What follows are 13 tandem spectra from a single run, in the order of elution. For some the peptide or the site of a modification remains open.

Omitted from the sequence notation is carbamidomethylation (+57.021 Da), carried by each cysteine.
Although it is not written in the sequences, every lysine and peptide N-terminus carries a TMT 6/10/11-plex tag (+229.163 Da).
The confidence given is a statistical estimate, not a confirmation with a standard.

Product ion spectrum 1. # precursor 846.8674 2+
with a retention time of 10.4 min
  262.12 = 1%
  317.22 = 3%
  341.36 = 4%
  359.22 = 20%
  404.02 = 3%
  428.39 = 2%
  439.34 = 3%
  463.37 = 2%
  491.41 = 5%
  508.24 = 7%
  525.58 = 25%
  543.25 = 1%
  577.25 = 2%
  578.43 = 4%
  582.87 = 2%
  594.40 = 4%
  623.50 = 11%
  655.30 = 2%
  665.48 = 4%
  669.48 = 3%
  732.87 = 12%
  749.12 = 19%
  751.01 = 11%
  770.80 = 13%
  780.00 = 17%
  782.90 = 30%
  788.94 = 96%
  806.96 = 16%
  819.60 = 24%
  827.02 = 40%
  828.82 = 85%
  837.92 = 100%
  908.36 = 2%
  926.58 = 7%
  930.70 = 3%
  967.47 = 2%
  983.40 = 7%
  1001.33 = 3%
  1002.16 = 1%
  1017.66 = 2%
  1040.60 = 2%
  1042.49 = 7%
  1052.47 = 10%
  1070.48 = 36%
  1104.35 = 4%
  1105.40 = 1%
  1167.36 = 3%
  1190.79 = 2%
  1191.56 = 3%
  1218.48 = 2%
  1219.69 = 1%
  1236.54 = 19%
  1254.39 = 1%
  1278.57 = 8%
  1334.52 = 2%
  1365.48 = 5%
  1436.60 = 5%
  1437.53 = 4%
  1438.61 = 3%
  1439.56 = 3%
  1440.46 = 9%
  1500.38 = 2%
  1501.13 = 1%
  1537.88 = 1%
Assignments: 262.12 [y2 +SR], 359.22 [y3 +P], 623.50 [y5 +PS[Phospho]], 317.22 [b1 +S], 491.41 [b3 +SS], 578.43 [b4 +S], 665.48 [b5 +S], 926.58 [b8 +SSS], 983.40 [b9 +G], 1070.48 [b10 +S], 1167.36 [b11 +P], 1334.52 [b12 +S[Phospho]], 341.36 [y3-18], 508.24 [y4-18], 669.48 [y7-98], 1017.66 [y11-98], 1104.35 [y12-98], 1191.56 [y13-98], 1278.57 [y14-98], 1052.47 [b10-18], 1236.54 [b12-98], 1042.49 [a10], 837.92 [p-18^2], 1105.40 [y12-98 13C]
Suggested sequence: SSSSSSSSGSPS[Phospho]PSR
Reliability: 0.95
Precursor mass error: +0.0 ppm
Source protein: RNA-binding protein with serine-rich domain 1 (RNPS1, Q15287)
Organism: Homo sapiens
Precursor neutral mass: 1691.720 Da

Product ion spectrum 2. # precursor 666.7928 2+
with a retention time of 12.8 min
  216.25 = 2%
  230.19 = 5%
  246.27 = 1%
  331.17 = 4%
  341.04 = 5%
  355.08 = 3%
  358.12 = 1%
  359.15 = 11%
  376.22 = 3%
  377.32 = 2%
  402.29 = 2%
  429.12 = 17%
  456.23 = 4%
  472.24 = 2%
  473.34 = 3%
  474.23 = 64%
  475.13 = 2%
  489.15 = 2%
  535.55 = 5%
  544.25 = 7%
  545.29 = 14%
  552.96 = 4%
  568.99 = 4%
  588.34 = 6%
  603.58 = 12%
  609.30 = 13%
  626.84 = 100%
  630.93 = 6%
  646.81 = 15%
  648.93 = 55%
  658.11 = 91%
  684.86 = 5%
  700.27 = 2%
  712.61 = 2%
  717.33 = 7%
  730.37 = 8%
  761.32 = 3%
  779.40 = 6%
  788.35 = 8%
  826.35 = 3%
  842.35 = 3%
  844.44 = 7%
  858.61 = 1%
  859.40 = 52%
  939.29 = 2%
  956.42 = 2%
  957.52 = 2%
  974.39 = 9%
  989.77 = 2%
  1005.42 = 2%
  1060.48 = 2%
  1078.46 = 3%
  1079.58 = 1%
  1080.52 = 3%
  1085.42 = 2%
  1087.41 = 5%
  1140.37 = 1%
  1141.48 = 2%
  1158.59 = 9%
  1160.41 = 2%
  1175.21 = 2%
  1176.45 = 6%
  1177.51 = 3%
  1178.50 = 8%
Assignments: 246.27 [y2 +AR], 489.15 [y3 +Y[Phospho]], 717.33 [y5 +NN], 788.35 [y6 +A], 859.40 [y7 +A], 974.39 [y8 +D], 474.23 [b2 +ED], 545.29 [b3 +A], 730.37 [b5 +AN], 844.44 [b6 +N], 1087.41 [b7 +Y[Phospho]], 1158.59 [b8 +A], 700.27 [y5-17], 842.35 [y7-17], 956.42 [y8-18], 456.23 [b2-18], 826.35 [b6-18], 1141.48 [b8-17], 331.17 [a1], 588.34 [a4], 359.15 [b1 or y5^2], 658.11 [p-18^2], 475.13 [b2 13C]
Suggested sequence: EDAANNY[Phospho]AR
Reliability: 0.99
Precursor mass error: +0.0 ppm
Precursor neutral mass: 1331.571 Da

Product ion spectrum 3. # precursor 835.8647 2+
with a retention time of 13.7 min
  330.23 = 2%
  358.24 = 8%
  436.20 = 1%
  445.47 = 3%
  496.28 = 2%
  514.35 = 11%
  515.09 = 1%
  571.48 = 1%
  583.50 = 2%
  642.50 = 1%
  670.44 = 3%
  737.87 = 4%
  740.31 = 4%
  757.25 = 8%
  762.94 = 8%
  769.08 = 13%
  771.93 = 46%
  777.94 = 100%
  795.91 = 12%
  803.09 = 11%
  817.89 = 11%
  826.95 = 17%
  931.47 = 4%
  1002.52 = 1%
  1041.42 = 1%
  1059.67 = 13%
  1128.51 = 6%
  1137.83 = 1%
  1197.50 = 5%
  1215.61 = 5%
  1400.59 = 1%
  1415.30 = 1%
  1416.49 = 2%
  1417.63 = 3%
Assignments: 436.20 [y4], 670.44 [y6 +SF], 757.25 [y7 +S], 931.47 [y9 +SS], 1059.67 [y11 +GA], 358.24 [b1 +Q], 445.47 [b2 +S], 1128.51 [y12-98], 1215.61 [y13-98], 514.35 [b3-98], 571.48 [b4-98], 642.50 [b5-98], 330.23 [a1], 826.95 [p-18^2]
Suggested sequence: QSS[Phospho]GASSSSFSSSR
Reliability: 0.95
Could also be: QS[Phospho]SGASSSSFSSSR - 0.05
The peaks do not settle the modification site.
Precursor mass error: +0.1 ppm
Source protein: ATP-dependent RNA helicase DDX3X (DDX3X, O00571)
Organism: Homo sapiens
Precursor neutral mass: 1669.715 Da

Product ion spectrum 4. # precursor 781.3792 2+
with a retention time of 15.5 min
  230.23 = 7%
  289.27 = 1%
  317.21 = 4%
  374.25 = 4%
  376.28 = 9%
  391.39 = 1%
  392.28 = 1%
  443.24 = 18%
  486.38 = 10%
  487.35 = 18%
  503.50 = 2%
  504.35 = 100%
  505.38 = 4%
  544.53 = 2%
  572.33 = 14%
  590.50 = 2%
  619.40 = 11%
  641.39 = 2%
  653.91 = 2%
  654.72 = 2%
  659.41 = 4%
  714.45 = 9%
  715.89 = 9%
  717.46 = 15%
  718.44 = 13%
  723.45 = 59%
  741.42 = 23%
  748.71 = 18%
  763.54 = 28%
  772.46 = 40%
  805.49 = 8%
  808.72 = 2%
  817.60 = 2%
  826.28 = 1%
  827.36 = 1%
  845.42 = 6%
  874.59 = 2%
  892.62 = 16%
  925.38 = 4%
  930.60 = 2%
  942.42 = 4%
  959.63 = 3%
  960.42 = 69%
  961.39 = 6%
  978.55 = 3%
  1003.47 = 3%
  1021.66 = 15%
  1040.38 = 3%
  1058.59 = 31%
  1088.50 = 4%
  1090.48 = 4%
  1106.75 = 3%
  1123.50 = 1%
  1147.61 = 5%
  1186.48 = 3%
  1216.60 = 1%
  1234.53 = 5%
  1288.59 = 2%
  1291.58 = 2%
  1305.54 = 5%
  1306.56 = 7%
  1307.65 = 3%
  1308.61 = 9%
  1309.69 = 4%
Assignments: 376.28 [y1 +K], 504.35 [y2 +Q], 619.40 [y3 +D], 718.44 [y4 +V], 805.49 [y5 +S], 892.62 [y6 +S], 1021.66 [y7 +E], 317.21 [b1 +S], 374.25 [b2 +G], 1058.59 [b8], 1186.48 [b9 +Q], 486.38 [y2-18], 487.35 [y2-17], 1003.47 [y7-18], 1090.48 [y8-98], 1147.61 [y9-98], 443.24 [b3-98], 572.33 [b4-98], 659.41 [b5-98], 845.42 [b7-98], 925.38 [b7-18], 960.42 [b8-98], 1040.38 [b8-18], 1088.50 [b9-98], 289.27 [a1], 772.46 [p-18^2], 505.38 [y2 13C], 961.39 [b8-98 13C]
Suggested sequence: SGS[Phospho]ESSVDQK
Reliability: 0.98
Precursor mass error: +0.0 ppm
Source protein: Serine/arginine repetitive matrix protein 2 (SRRM2, Q9UQ35)
Organism: Homo sapiens
Precursor neutral mass: 1560.744 Da

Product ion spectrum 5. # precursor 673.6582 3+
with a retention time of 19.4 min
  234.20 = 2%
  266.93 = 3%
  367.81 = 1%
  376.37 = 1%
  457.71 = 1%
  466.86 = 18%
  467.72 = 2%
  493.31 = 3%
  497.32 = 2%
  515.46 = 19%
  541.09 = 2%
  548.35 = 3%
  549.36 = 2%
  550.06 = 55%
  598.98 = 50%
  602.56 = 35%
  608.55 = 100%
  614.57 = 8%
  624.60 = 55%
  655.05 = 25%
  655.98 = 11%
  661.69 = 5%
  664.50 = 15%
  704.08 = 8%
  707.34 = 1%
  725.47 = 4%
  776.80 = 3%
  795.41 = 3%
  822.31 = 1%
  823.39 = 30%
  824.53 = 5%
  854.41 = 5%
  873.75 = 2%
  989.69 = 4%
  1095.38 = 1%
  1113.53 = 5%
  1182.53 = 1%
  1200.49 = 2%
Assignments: 376.37 [y1 +K], 266.93 [y2^2 +R], 466.86 [y6^2], 598.98 [y8^2 +PS[Phospho]], 704.08 [y10^2 +PI], 823.39 [b5], 655.05 [y10-98^2], 725.47 [b5-98], 795.41 [a5], 515.46 [y2-17 or b3-98], 550.06 [y7^2 or y8-98^2], 824.53 [b5 13C]
Suggested sequence: ESS[Phospho]PIPS[Phospho]PTSDRK
Reliability: 0.70
Could also be: ES[Phospho]SPIPS[Phospho]PTSDRK - 0.20
The peaks do not settle the modification site.
Source protein: Spectrin beta chain, non-erythrocytic 1 (SPTBN1, Q01082)
Organism: Homo sapiens
Precursor neutral mass: 2017.953 Da

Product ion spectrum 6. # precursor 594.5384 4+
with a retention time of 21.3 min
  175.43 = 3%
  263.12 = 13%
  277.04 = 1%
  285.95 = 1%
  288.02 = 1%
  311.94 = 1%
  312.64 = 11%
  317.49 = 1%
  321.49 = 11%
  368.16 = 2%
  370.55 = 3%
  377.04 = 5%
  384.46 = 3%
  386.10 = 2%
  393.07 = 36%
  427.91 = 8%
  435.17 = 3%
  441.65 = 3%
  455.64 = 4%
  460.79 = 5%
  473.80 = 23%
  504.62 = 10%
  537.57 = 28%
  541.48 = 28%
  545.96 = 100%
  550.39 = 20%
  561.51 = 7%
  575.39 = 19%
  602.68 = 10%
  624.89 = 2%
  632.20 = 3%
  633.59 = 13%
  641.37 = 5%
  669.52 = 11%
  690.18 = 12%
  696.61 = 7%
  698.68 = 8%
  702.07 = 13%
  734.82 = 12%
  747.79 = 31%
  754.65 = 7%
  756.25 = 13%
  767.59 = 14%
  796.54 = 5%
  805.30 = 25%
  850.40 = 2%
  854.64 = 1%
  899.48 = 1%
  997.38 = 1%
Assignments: 633.59 [y10^2], 690.18 [y11^2 +L], 754.65 [y12^2 +E], 602.68 [y15^3 +PVT], 756.25 [y13-98^2], 899.48 [b7-98], 747.79 [b12-98^2], 393.07 [y6^2 or y9-18^3], 669.52 [b5-98 or y5-18], 767.59 [b5 or y6-17], 805.30 [y13^2 or y14-98^2]
Suggested sequence: SSS[Phospho]PVTELASRS[Phospho]PIRQDR
Reliability: 0.50
Could also be: SS[Phospho]SPVTELASRS[Phospho]PIRQDR - 0.25; S[Phospho]SSPVTELASRS[Phospho]PIRQDR - 0.15
The peaks do not settle the modification site.
Source protein: Serine/arginine repetitive matrix protein 2 (SRRM2, Q9UQ35)
Organism: Homo sapiens
Precursor neutral mass: 2374.124 Da

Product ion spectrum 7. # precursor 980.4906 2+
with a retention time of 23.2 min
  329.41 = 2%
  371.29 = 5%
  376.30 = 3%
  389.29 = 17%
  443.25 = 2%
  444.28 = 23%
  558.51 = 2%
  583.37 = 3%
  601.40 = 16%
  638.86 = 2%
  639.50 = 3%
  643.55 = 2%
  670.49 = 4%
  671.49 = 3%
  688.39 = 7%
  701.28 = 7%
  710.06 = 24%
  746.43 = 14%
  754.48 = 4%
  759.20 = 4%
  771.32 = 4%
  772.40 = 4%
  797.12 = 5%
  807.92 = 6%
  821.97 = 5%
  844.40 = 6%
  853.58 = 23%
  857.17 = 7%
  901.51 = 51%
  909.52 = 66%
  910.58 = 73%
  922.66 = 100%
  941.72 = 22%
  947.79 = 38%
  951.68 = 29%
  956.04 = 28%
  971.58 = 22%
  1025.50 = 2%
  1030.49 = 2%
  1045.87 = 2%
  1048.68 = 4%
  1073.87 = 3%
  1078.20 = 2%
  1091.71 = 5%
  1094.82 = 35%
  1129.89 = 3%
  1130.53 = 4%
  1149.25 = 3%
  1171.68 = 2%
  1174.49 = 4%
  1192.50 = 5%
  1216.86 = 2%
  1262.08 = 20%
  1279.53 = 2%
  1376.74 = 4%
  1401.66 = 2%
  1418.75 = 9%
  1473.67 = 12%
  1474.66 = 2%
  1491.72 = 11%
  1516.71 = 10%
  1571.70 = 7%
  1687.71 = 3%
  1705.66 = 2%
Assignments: 1025.50 [y8], 1516.71 [y12], 444.28 [b2 +VD], 558.51 [b3 +N], 772.40 [b5 +LT], 1091.71 [b7 +YR], 1192.50 [b8 +T], 1279.53 [b9 +S], 1376.74 [b10 +P], 1491.72 [b11 +D], 746.43 [b11^2], 371.29 [y3-98], 583.37 [y5-98], 670.49 [y6-98], 771.32 [y7-98], 1418.75 [y12-98], 710.06 [y12-98^2], 754.48 [b5-18], 1174.49 [b8-18], 1473.67 [b11-18], 1687.71 [b13-98], 844.40 [b13-98^2], 643.55 [a4], 971.58 [p-18^2]
Suggested sequence: VDNLTYRTSPDT[Phospho]LR
Reliability: 0.55
Could also be: VDNLTYRTS[Phospho]PDTLR - 0.35
The peaks do not settle the modification site.
Source protein: Serine/arginine-rich splicing factor 2 (SRSF2, Q01130)
Organism: Homo sapiens
Precursor neutral mass: 1958.967 Da

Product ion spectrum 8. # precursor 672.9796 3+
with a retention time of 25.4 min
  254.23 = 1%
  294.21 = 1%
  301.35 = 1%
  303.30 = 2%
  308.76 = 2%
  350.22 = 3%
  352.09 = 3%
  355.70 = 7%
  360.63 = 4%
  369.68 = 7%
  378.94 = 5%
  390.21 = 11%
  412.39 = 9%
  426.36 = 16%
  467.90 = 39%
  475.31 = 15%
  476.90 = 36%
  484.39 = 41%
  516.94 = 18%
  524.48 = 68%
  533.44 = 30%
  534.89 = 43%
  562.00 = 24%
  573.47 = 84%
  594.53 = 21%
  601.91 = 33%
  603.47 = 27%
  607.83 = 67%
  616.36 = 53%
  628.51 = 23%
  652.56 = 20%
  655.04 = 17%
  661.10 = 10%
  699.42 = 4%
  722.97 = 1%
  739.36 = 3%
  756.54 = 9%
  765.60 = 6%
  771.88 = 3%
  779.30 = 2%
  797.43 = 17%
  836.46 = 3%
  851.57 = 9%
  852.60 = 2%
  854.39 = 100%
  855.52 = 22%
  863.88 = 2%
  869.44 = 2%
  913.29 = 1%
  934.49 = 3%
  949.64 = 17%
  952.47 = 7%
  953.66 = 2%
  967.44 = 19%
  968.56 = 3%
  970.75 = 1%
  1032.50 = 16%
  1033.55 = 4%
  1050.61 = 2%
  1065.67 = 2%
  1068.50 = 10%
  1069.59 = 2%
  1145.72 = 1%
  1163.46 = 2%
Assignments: 303.30 [y2 +QR], 390.21 [y3 +S], 616.36 [y5 +PE], 308.76 [y5^2], 797.43 [y6 +T[Phospho]], 854.39 [y7 +G], 967.44 [y8 +I], 484.39 [y8^2], 1068.50 [y9 +T], 534.89 [y9^2], 771.88 [y13^2], 475.31 [b3 +ASS], 739.36 [b5 +PS[Phospho]], 836.46 [b6 +P], 949.64 [b7 +L], 699.42 [y6-98], 779.30 [y6-18], 350.22 [y6-98^2], 756.54 [y7-98], 378.94 [y7-98^2], 869.44 [y8-98], 851.57 [b7-98], 426.36 [b7-98^2], 952.47 [b8-98], 1032.50 [b8-18], 476.90 [b8-98^2], 516.94 [b8-18^2], 1065.67 [b9-98], 533.44 [b9-98^2], 573.47 [b9-18^2], 562.00 [b10-98^2], 601.91 [b10-18^2], 652.56 [b11-98^2], 765.60 [b13-98^2], 852.60 [b7-98 13C], 855.52 [y7 13C], 953.66 [b8-98 13C], 968.56 [y8 13C], 1033.55 [b8-18 13C], 1069.59 [y9 13C]
Suggested sequence: ASSPS[Phospho]PLTIGT[Phospho]PESQR
Reliability: 0.80
Could also be: ASS[Phospho]PSPLTIGT[Phospho]PESQR - 0.10
The peaks do not settle the modification site.
Source protein: mRNA-decapping enzyme 1A (DCP1A, Q9NPI6)
Organism: Homo sapiens
Precursor neutral mass: 2015.917 Da

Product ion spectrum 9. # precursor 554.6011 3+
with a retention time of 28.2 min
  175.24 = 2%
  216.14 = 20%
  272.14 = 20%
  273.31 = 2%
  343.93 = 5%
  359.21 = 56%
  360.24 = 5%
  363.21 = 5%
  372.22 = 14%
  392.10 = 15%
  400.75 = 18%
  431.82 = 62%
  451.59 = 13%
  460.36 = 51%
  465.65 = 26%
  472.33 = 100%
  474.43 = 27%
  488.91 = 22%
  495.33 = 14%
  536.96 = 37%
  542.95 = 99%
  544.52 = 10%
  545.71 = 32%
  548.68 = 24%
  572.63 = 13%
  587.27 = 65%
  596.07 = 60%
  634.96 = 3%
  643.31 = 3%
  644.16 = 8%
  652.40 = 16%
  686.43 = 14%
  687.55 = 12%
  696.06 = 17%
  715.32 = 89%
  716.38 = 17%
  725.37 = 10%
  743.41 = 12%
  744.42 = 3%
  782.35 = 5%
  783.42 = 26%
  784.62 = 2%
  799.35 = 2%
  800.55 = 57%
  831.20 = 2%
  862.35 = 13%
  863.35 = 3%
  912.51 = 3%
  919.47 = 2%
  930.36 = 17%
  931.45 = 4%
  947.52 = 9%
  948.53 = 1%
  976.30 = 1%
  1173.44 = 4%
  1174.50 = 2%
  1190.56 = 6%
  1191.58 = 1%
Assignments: 272.14 [y2 +PR], 359.21 [y3 +S], 472.33 [y4 +I], 715.32 [y5 +Y[Phospho]], 862.35 [y6 +F], 431.82 [y6^2], 919.47 [y7 +G], 460.36 [y7^2], 488.91 [y8^2 +G], 545.71 [y9^2 +N], 686.43 [b4], 743.41 [b5 +G], 372.22 [b5^2], 800.55 [b6 +G], 400.75 [b6^2], 947.52 [b7 +F], 474.43 [b7^2], 1190.56 [b8 +Y[Phospho]], 596.07 [b8^2], 652.40 [b9^2 +I], 696.06 [b10^2 +S], 536.96 [y9-18^2], 725.37 [b5-18], 782.35 [b6-18], 783.42 [b6-17], 1173.44 [b8-17], 643.31 [b9-18^2], 548.68 [p-18^3], 360.24 [y3 13C], 716.38 [y5 13C], 863.35 [y6 13C], 948.53 [b7 13C], 1174.50 [b8-17 13C], 1191.58 [b8 13C]
Suggested sequence: NLDNGGFY[Phospho]ISPR
Reliability: 0.99
Precursor mass error: +0.1 ppm
Source protein: Tyrosine-protein kinase Lck (LCK, P06239)
Organism: Homo sapiens
Precursor neutral mass: 1660.781 Da

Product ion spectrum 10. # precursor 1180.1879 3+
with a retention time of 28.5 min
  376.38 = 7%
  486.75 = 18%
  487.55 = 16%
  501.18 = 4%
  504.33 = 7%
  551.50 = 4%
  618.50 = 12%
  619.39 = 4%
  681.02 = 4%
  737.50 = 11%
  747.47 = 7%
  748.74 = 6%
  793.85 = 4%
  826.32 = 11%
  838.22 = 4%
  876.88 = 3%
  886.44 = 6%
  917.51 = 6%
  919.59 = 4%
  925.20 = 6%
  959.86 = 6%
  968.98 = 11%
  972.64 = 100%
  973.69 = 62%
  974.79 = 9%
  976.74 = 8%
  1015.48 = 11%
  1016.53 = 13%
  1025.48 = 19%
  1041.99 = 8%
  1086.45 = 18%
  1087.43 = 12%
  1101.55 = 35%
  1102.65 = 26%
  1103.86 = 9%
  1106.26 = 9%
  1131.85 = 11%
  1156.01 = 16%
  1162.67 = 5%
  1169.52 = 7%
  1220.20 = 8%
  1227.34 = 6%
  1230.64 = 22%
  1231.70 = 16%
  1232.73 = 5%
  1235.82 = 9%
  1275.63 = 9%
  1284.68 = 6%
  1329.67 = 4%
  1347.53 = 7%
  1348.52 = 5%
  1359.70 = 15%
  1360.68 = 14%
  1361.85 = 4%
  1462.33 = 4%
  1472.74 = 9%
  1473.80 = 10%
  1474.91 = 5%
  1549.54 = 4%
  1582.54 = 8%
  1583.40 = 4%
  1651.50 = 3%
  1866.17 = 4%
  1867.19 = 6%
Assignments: 376.38 [y1 +K], 504.33 [y2 +Q], 618.50 [y3 +N], 747.47 [y4 +E], 972.64 [y6 +PQ], 486.75 [y6^2], 1101.55 [y7 +E], 551.50 [y7^2], 1230.64 [y8 +E], 1359.70 [y9 +E], 1472.74 [y10 +L], 1227.34 [y19^2], 886.44 [b5], 1015.48 [b6 +E], 1086.45 [b7 +A], 1347.53 [b9 +TC], 1549.54 [b11 +SD], 917.51 [b6-98], 1169.52 [b8-18], 1106.26 [b18-98^2], 619.39 [y3 13C], 973.69 [y6 13C], 1087.43 [b7 13C], 1102.65 [y7 13C], 1231.70 [y8 13C], 1348.52 [b9 13C], 1360.68 [y9 13C], 1473.80 [y10 13C]
Suggested sequence: SIS[Phospho]CEEATCSDTSESILEEEPQENQK
Reliability: 0.75
Could also be: S[Phospho]ISCEEATCSDTSESILEEEPQENQK - 0.25
The peaks do not settle the modification site.
Source protein: Unconventional prefoldin RPB5 interactor 1 (URI1, O94763)
Organism: Homo sapiens
Precursor neutral mass: 3537.542 Da

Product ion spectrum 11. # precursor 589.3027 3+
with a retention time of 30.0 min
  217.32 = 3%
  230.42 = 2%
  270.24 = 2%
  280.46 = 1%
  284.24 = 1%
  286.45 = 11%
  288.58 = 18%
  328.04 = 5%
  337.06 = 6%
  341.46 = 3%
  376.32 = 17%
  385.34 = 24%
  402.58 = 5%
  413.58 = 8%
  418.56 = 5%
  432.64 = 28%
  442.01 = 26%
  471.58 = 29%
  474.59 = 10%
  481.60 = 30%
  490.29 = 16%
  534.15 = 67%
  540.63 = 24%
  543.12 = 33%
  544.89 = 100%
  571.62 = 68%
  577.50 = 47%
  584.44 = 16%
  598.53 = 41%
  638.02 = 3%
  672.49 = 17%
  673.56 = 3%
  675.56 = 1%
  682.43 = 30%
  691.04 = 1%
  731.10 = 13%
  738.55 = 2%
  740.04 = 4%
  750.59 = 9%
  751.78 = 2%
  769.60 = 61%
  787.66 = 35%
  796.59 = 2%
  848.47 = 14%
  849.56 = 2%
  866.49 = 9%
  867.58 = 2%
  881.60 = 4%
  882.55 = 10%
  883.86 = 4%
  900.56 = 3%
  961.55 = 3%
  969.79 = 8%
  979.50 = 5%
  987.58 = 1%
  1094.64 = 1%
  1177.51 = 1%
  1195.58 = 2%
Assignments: 288.58 [y2 +LR], 474.59 [y4 +GE], 571.62 [y5 +P], 286.45 [y5^2], 672.49 [y6 +T], 337.06 [y6^2], 787.66 [y7 +D], 900.56 [y8 +L], 543.12 [y10^2 +PS], 402.58 [b2 +AT], 682.43 [b4 +S[Phospho]L], 866.49 [b6 +PS], 490.29 [b7^2 +L], 598.53 [b9^2 +DT], 740.04 [b12^2 +PGE], 969.79 [y9-18], 534.15 [y10-18^2], 471.58 [b3-98], 584.44 [b4-98], 881.60 [b7-98], 481.60 [b7-18^2], 638.02 [b10-18^2], 731.10 [b12-18^2], 673.56 [y6 13C], 867.58 [b6 13C]
Suggested sequence: ATS[Phospho]LPSLDTPGELR
Reliability: 0.85
Could also be: AT[Phospho]SLPSLDTPGELR - 0.10
The peaks do not settle the modification site.
Precursor mass error: +0.0 ppm
Source protein: Docking protein 3 (DOK3, Q7L591)
Organism: Homo sapiens
Precursor neutral mass: 1764.886 Da

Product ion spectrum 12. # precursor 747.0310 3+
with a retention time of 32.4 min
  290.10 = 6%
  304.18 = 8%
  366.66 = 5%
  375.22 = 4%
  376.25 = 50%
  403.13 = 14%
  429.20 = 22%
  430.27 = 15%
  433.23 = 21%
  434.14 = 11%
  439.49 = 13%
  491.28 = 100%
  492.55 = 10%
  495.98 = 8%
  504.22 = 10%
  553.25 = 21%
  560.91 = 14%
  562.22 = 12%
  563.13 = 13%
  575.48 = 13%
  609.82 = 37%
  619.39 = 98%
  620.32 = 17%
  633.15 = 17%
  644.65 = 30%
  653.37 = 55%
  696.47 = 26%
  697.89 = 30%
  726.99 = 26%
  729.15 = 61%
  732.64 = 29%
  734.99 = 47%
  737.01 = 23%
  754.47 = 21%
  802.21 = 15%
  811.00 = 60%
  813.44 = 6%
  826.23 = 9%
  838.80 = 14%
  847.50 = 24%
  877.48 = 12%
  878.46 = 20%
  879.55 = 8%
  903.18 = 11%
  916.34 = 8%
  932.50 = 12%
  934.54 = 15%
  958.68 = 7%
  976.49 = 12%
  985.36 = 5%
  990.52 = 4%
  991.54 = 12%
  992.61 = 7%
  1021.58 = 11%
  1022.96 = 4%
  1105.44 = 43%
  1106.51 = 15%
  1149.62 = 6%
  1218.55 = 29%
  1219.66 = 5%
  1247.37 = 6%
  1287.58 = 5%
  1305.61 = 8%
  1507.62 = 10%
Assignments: 376.25 [y1 +K], 491.28 [y2 +D], 619.39 [y3 +Q], 366.66 [y4^2 +L], 847.50 [y5 +D], 934.54 [y6 +S], 1021.58 [y7 +S], 813.44 [b5], 976.49 [b6 +Y], 1105.44 [b7 +E], 553.25 [b7^2], 1218.55 [b8 +L], 609.82 [b8^2], 1305.61 [b9 +S], 653.37 [b9^2], 1507.62 [b11 +SD], 754.47 [b11^2], 811.00 [b12^2 +L], 932.50 [b14^2 +QD], 878.46 [b6-98], 504.22 [b7-98^2], 560.91 [b8-98^2], 1287.58 [b9-18], 826.23 [b13-98^2], 620.32 [y3 13C], 879.55 [b6-98 13C], 1106.51 [b7 13C], 1219.66 [b8 13C]
Suggested sequence: SLS[Phospho]ESYELSSDLQDK
Reliability: 0.50
Could also be: S[Phospho]LSESYELSSDLQDK - 0.25; SLSES[Phospho]YELSSDLQDK - 0.20
The peaks do not settle the modification site.
Source protein: IQ motif and SEC7 domain-containing protein 1 (IQSEC1, Q6DN90)
Organism: Homo sapiens
Precursor neutral mass: 2238.071 Da

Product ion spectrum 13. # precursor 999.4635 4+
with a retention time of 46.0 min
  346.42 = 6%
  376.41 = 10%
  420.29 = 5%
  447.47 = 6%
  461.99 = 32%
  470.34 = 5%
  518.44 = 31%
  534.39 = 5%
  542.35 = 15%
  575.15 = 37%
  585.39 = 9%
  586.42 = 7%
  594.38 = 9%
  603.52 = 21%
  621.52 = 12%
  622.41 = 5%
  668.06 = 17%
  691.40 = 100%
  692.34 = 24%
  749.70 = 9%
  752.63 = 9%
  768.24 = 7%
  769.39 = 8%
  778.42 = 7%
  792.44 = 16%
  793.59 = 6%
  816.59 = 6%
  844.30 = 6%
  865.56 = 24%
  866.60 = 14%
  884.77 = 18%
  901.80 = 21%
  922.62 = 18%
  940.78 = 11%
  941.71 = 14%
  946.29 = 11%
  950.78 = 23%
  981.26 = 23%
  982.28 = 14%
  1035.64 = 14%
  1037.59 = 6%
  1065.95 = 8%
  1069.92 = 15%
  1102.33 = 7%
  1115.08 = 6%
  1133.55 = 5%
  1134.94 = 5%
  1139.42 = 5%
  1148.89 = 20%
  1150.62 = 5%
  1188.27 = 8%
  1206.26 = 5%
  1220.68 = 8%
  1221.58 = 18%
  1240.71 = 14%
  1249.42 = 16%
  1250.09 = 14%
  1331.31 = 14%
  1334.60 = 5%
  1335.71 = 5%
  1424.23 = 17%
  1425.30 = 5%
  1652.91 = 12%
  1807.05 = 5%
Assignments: 594.38 [y5], 691.40 [y6 +P], 346.42 [y6^2], 792.44 [y7 +T], 1134.94 [y18^2], 1249.42 [y21^2 +GGD], 1331.31 [y22^2 +Y], 1424.23 [y24^2 +GE], 542.35 [b3 +VVN], 752.63 [b5 +PL], 865.56 [b6 +I], 922.62 [b7 +G], 461.99 [b7^2], 1035.64 [b8 +L], 518.44 [b8^2], 1148.89 [b9 +L], 575.15 [b9^2], 603.52 [b10^2 +G], 668.06 [b11^2 +E], 749.70 [b12^2 +Y], 1652.91 [b27^2], 1240.71 [y21-18^2], 692.34 [y6 13C], 793.59 [y7 13C], 866.60 [b6 13C]
Suggested sequence: VVNPLIGLLGEYGGDSDY[Phospho]EEEEEEEQTPPPQPR
Reliability: 0.45
Could also be: VVNPLIGLLGEYGGDS[Phospho]DYEEEEEEEQTPPPQPR - 0.40
The peaks do not settle the modification site.
Source protein: RNA-binding protein 6 (RBM6, P78332)
Organism: Homo sapiens
Precursor neutral mass: 3993.825 Da

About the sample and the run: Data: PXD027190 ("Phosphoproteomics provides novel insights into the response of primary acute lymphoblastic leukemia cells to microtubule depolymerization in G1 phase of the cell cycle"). Sample origin: Homo sapiens. Sample conditions: strain: ALL-5 primary acute lymphoblastic leukemia cells; material: cells (G1 phase, elutriated); health: acute lymphoblastic leukemia; medium: Iscove's Modified Dulbecco's Medium with supplements; extract: phosphopeptide enriched (TiO2 and Fe-NTA). Protein cleavage by trypsin. The instrument in this experiment was Orbitrap Fusion Lumos. MS2 resolution: low (0.5 m/z tolerance).